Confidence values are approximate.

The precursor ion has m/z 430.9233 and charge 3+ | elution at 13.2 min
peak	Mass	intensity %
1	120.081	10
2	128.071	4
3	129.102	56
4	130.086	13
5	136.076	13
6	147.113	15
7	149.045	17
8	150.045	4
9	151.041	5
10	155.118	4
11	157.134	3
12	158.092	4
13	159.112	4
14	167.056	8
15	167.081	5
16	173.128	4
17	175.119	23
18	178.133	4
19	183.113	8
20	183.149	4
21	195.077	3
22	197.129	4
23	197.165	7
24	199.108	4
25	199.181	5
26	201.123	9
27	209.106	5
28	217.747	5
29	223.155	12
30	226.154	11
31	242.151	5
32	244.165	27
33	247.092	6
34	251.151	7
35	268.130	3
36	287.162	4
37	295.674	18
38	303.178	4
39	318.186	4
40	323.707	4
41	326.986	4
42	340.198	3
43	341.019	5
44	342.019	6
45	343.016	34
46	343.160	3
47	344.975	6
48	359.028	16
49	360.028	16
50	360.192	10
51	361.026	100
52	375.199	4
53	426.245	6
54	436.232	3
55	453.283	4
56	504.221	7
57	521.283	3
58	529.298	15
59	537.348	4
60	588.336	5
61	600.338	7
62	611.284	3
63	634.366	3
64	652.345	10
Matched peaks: y1 = 147.113 | y2 = 244.165 | y5 = 529.298 | y6 = 600.338 | y1-18 = 129.102 | y1-17 = 130.086 | y2-18 = 226.154 | y7-18^2 = 360.192 | b5-17 = 537.348
Suggested sequence: KLLQAHAPSTPK (90%)
Mass error: +1.9 ppm; Share of listed intensity explained: 25%; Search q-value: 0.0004; Species: Mus musculus; Neutral mass: 1289.748 Da; Order not fixed by the main ion series: K1-H6, P8-T10

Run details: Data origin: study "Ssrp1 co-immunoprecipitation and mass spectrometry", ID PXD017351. Source species: Mus musculus. Sample details: strain: E14 embryonic stem cells; material: cells; treatment: control: 3HA tag only (empty pCAG-3HA); extract: anti-HA immunoprecipitation. Protein digestion was performed with trypsin. Mass spectrometer Q Exactive, fragmentation HCD.